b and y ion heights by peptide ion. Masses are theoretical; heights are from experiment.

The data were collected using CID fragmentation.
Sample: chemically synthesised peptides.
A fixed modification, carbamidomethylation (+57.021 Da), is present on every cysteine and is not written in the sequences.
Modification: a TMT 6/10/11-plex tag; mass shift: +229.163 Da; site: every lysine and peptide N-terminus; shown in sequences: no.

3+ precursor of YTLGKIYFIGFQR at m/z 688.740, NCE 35
```text
Masse 303.178 Int. 4 y2
Masse 393.234 Int. 16 b1
Masse 450.246 Int. 8 y3
Masse 494.281 Int. 18 b2
Masse 507.267 Int. 27 y4
Masse 511.326 Int. 78 b5^2
Masse 522.287 Int. 2 y8^2
Masse 567.868 Int. 61 b6^2
Masse 607.365 Int. 14 b3
Masse 620.352 Int. 27 y5
Masse 649.400 Int. 92 b7^2
Masse 664.387 Int. 14 b4
Masse 700.916 Int. 14 y9^2
Masse 722.934 Int. 75 b8^2
Masse 729.427 Int. 47 y10^2
Masse 767.420 Int. 33 y6
Masse 779.476 Int. 57 b9^2
Masse 785.969 Int. 39 y11^2
Masse 807.987 Int. 100 b10^2
Masse 836.493 Int. 53 y12^2
Masse 881.521 Int. 49 b11^2
Masse 930.483 Int. 37 y7
Masse 945.550 Int. 84 b12^2
Masse 1021.645 Int. 2 b5
Masse 1043.567 Int. 18 y8
Masse 1134.729 Int. 2 b6
Masse 1400.825 Int. 4 y9
```

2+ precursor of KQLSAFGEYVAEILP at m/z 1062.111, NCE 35
```text
Masse 660.390 Int. 3 b8^2
Masse 741.922 Int. 6 b9^2
Masse 791.456 Int. 13 b10^2
Masse 826.974 Int. 11 b11^2
Masse 891.496 Int. 66 b12^2
Masse 948.038 Int. 100 b13^2
Masse 990.514 Int. 4 y9
Masse 1004.580 Int. 86 b14^2
```

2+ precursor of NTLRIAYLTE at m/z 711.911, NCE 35
```text
Masse 249.108 Int. 18 y2
Masse 344.213 Int. 15 b1
Masse 362.192 Int. 3 y3
Masse 414.269 Int. 8 b5^2
Masse 433.243 Int. 1 y7^2
Masse 445.261 Int. 13 b2
Masse 449.787 Int. 22 b6^2
Masse 525.255 Int. 2 y4
Masse 531.319 Int. 73 b7^2
Masse 540.308 Int. 5 y9^2
Masse 558.345 Int. 11 b3
Masse 587.861 Int. 100 b8^2
Masse 638.385 Int. 94 b9^2
Masse 714.446 Int. 4 b4
Masse 827.530 Int. 5 b5
Masse 865.478 Int. 9 y7
Masse 898.567 Int. 19 b6
Masse 978.562 Int. 15 y8
Masse 1061.630 Int. 39 b7
Masse 1079.609 Int. 22 y9
Masse 1174.715 Int. 36 b8
Masse 1275.762 Int. 4 b9
```

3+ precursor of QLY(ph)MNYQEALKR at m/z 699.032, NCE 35
```text
Masse 266.692 Int. 4 y2^2
Masse 323.234 Int. 6 y3^2
Masse 358.229 Int. 97 b1
Masse 423.274 Int. 13 y5^2
Masse 471.313 Int. 28 b2
Masse 487.303 Int. 19 y6^2
Masse 532.377 Int. 7 y2
Masse 568.835 Int. 47 y7^2
Masse 625.856 Int. 18 y8^2
Masse 645.461 Int. 8 y3
Masse 691.377 Int. 12 y9^2
Masse 714.343 Int. 29 b3
Masse 716.498 Int. 14 y4
Masse 812.891 Int. 37 y10^2
Masse 845.541 Int. 30 y5
Masse 869.433 Int. 100 y11^2
Masse 959.426 Int. 49 b5
Masse 960.988 Int. 99 b11^2
Masse 973.599 Int. 6 y6
Masse 1122.489 Int. 18 b6
Masse 1136.662 Int. 3 y7
Masse 1250.705 Int. 10 y8
Masse 1379.590 Int. 12 b8
Masse 1381.746 Int. 4 y9
Masse 1450.628 Int. 4 b9
Masse 1563.712 Int. 3 b10
```

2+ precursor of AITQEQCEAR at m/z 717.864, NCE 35
```text
Masse 246.156 Int. 33 y2
Masse 301.207 Int. 50 b1
Masse 375.199 Int. 3 y3
Masse 414.291 Int. 50 b2
Masse 511.222 Int. 1 y8^2
Masse 515.339 Int. 24 b3
Masse 535.229 Int. 11 y4
Masse 643.398 Int. 40 b4
Masse 663.288 Int. 66 y5
Masse 772.440 Int. 73 b5
Masse 792.331 Int. 23 y6
Masse 900.499 Int. 47 b6
Masse 920.389 Int. 23 y7
Masse 1021.437 Int. 100 y8
Masse 1060.529 Int. 22 b7
Masse 1134.521 Int. 63 y9
Masse 1189.572 Int. 92 b8
Masse 1260.609 Int. 33 b9
```

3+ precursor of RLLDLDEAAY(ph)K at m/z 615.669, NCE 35
```text
Masse 193.639 Int. 1 b1^2
Masse 250.181 Int. 2 b2^2
Masse 306.723 Int. 3 b3^2
Masse 345.675 Int. 7 y3^2
Masse 364.237 Int. 43 b4^2
Masse 376.276 Int. 15 y1
Masse 381.193 Int. 6 y4^2
Masse 386.271 Int. 3 b1
Masse 420.779 Int. 5 b5^2
Masse 478.292 Int. 100 b6^2
Masse 542.814 Int. 56 b7^2
Masse 559.770 Int. 2 y7^2
Masse 578.332 Int. 58 b8^2
Masse 619.305 Int. 3 y2
Masse 690.343 Int. 32 y3
Masse 727.466 Int. 3 b4
Masse 730.368 Int. 1 y10^2
Masse 735.366 Int. 10 b10^2
Masse 761.380 Int. 20 y4
Masse 840.550 Int. 1 b5
Masse 890.422 Int. 8 y5
Masse 955.577 Int. 3 b6
Masse 1005.449 Int. 3 y6
Masse 1084.620 Int. 2 b7
Masse 1118.533 Int. 9 y7
Masse 1155.657 Int. 2 b8
```

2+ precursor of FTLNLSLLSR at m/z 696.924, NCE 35
```text
Masse 262.151 Int. 6 y2
Masse 288.179 Int. 1 y5^2
Masse 344.721 Int. 2 y6^2
Masse 375.235 Int. 9 y3
Masse 377.239 Int. 45 b1
Masse 401.743 Int. 2 y7^2
Masse 458.285 Int. 2 y8^2
Masse 478.286 Int. 38 b2
Masse 488.319 Int. 14 y4
Masse 508.809 Int. 1 y9^2
Masse 575.351 Int. 26 y5
Masse 591.370 Int. 34 b3
Masse 705.413 Int. 57 b4
Masse 802.478 Int. 40 y7
Masse 818.497 Int. 36 b5
Masse 905.529 Int. 59 b6
Masse 915.562 Int. 71 y8
Masse 1016.610 Int. 100 y9
Masse 1018.613 Int. 60 b7
Masse 1131.698 Int. 32 b8
Masse 1218.729 Int. 32 b9
```

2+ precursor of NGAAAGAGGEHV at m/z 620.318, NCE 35
```text
Masse 255.145 Int. 11 y2
Masse 344.213 Int. 1 b1
Masse 401.235 Int. 1 b2
Masse 441.209 Int. 3 y4
Masse 472.272 Int. 5 b3
Masse 498.231 Int. 9 y5
Masse 543.309 Int. 9 b4
Masse 561.778 Int. 100 b11^2
Masse 569.268 Int. 2 y6
Masse 614.346 Int. 5 b5
Masse 626.289 Int. 1 y7
Masse 671.367 Int. 5 b6
Masse 697.326 Int. 3 y8
Masse 742.405 Int. 12 b7
Masse 768.363 Int. 2 y9
Masse 799.426 Int. 6 b8
Masse 856.447 Int. 6 b9
Masse 896.422 Int. 2 y11
Masse 985.490 Int. 53 b10
```